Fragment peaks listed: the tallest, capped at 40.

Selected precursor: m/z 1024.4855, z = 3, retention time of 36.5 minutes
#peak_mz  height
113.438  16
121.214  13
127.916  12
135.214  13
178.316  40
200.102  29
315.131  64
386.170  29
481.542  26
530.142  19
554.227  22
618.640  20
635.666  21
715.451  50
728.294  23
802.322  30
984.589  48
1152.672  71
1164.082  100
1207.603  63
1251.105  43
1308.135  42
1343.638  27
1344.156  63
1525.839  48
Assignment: AQDAANSSPSDSGAATN(deam)GQSTPAPTAPTLTRK
P(correct): 80%
Ion assignments:
715.45	y6
984.59	y9
1152.67	y11
1525.84	y15
1164.08	y24++
1207.60	y25++
1251.11	y26++
1308.14	y27++
1343.64	y28++
200.10	b2
315.13	b3
386.17	b4
554.23	b6-NH3
728.29	b8-NH3

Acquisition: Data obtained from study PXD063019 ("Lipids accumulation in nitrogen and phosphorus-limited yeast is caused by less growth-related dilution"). Species in the dataset: Yarrowia lipolytica and Rhodotorula toruloides. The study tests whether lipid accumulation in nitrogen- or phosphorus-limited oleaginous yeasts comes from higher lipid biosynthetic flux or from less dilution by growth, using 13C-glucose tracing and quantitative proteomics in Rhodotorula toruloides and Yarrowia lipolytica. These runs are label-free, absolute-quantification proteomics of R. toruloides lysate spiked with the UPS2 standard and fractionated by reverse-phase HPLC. Sample conditions: strain: IFO0880; material: cells; method: label-free data-dependent acquisition, Orbitrap Fusion Lumos. Protein cleavage by trypsin. For these spectra the fragmentation method was HCD.